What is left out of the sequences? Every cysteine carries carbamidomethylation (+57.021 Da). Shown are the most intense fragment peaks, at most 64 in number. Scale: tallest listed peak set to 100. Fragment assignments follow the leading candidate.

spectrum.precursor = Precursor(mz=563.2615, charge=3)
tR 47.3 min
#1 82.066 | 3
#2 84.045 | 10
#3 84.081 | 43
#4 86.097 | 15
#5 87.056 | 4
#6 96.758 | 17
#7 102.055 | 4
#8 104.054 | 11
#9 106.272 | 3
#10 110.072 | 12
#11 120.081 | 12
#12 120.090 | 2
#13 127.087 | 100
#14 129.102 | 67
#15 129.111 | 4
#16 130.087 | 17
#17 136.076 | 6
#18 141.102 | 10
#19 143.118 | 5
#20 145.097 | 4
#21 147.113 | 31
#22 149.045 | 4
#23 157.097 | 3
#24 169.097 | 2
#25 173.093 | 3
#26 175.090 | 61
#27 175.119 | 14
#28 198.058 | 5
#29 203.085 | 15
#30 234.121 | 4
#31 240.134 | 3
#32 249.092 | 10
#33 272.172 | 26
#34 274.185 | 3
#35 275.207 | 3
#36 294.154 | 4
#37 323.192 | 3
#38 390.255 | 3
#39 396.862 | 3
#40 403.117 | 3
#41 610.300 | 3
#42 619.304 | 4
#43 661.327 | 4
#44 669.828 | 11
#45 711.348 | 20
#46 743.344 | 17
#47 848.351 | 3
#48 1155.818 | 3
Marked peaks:
m/z 147.11: y1 +K
m/z 275.21: y2 +K
m/z 619.30: y10++
m/z 669.83: y11++ +T
m/z 743.34: y12++ +M(+15.99)
m/z 203.09: b2 +AM
m/z 129.10: y1-H2O
m/z 130.09: y1-NH3
m/z 610.30: y10-H2O++
m/z 711.35: y12-CH4SO++
m/z 175.09: a2
m/z 84.05: immonium E-H2O
m/z 84.08: immonium K-NH3
m/z 87.06: immonium N
m/z 102.06: immonium E
m/z 104.05: immonium M
m/z 120.08: immonium F
Top hit: AMM(+15.99)TANFEKDEEKK
Est. probability: 0.90
Error: +2.0 ppm; Explained intensity: 54%; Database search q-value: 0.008; Observed mass: 1686.763 Da

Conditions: Organism of origin: Trichoplax sp. H2. Conditions of this sample: material: whole animals. The protein sample was treated with trypsin for digestion. MS2 spectra: HCD, acquired on Q Exactive.